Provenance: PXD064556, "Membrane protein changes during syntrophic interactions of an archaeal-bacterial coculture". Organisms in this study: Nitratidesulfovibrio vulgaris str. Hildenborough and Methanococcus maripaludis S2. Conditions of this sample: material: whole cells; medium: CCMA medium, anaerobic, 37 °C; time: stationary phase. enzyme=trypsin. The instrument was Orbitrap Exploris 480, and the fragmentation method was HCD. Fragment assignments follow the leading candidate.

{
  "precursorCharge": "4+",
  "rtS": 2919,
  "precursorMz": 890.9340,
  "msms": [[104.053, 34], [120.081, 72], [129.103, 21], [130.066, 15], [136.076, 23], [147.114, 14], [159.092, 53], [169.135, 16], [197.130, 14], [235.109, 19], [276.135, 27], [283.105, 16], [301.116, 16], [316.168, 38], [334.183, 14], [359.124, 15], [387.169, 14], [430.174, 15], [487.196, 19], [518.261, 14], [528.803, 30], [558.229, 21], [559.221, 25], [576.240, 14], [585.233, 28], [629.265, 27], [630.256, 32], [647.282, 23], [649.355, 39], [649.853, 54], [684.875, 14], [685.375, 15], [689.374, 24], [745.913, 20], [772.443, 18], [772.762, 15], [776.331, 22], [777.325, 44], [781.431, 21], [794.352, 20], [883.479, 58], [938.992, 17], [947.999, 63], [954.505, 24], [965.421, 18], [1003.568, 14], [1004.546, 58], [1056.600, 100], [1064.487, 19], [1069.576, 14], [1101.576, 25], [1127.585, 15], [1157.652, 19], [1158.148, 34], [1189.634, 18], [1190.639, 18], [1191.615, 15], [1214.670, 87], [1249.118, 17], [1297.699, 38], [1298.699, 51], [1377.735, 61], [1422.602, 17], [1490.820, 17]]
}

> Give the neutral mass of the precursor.
3559.707 Da, obtained as 4 × (m/z − 1.00728).

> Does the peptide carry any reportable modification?
Nope.

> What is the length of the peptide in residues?
Length: 33 residues.

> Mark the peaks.
147.114 → y1 +K
1056.600 → y9
528.803 → y9²⁺
1157.652 → y10 +T
1214.670 → y11 +G
1377.735 → y12 +Y
689.374 → y12²⁺
1490.820 → y13 +L
745.913 → y13²⁺
781.431 → y14²⁺ +A
883.479 → y16²⁺ +GF
947.999 → y17²⁺ +E
1004.546 → y18²⁺ +L
1191.615 → y21²⁺ +ENM
1249.118 → y22²⁺ +D
301.116 → b3 +EGN
576.240 → b6 +FGA
647.282 → b7 +A
794.352 → b8 +F
965.421 → b10 +GN
1064.487 → b11 +V
1422.602 → b14 +DEN
129.103 → y1-H2O
938.992 → y17-H2O²⁺
283.105 → b3-H2O
430.174 → b4-H2O
487.196 → b5-H2O
558.229 → b6-H2O
559.221 → b6-NH3
629.265 → b7-H2O
630.256 → b7-NH3
777.325 → b8-NH3
276.135 → internal FGA
359.124 → internal DEN
104.053 → imm(M)
120.081 → imm(F)
136.076 → imm(Y)

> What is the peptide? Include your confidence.
EGNFGAAFGNVDENMLEGFALYGTPEEVVEKVK
Posterior probability: 0.99
Could also be: none
Another precursor seems to contribute: FSVIVDDKVWPGEWDMVWAPVFSADGAHVAVK (4+), giving b2 235.109, y10 954.505, y11 1101.576, b10 1189.634, y13 1297.699